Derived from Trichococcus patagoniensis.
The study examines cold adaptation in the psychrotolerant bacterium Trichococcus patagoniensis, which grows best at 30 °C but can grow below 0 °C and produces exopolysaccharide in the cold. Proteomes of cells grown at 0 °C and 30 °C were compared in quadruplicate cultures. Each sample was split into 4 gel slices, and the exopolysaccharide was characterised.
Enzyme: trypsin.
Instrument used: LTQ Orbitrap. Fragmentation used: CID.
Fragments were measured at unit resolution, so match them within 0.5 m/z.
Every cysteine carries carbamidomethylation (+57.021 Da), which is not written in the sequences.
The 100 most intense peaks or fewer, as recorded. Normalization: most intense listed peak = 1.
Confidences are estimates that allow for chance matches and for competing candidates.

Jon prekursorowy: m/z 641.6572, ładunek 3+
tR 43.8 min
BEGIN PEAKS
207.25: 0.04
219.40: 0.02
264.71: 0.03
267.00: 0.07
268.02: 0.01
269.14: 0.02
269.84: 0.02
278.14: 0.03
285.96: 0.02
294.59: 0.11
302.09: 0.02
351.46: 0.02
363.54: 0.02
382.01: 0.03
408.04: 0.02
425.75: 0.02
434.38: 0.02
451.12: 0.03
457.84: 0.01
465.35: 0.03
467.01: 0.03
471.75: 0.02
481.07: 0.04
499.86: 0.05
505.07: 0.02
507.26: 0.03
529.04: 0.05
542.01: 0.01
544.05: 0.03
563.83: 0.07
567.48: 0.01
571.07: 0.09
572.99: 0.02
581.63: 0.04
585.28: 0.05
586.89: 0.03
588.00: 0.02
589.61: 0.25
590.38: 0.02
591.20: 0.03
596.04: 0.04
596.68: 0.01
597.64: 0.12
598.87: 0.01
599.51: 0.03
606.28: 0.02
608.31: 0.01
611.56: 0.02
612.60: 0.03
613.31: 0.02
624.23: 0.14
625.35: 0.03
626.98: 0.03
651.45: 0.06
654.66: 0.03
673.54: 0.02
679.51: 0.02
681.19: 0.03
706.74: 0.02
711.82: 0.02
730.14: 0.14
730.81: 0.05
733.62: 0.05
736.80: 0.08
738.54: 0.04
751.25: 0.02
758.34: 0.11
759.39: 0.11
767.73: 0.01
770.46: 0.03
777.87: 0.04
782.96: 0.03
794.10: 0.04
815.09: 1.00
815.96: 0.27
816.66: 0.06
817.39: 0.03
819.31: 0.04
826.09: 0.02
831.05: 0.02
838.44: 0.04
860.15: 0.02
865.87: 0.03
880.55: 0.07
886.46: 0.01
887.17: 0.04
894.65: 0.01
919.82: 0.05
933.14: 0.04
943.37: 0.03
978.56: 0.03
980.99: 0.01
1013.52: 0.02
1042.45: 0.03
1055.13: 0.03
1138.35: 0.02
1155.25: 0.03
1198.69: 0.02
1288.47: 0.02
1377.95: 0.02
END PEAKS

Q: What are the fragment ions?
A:
mz,ion
597.64,y(5)
571.07,y(10)++
1198.69,y(11) +G
730.14,y(13)++ +PY
758.34,y(14)++ +G
815.09,y(15)++ +L
465.35,b(4)
613.31,b(11)++

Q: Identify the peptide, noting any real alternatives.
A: YMLGPYGCLVATAIHEK, probability 99%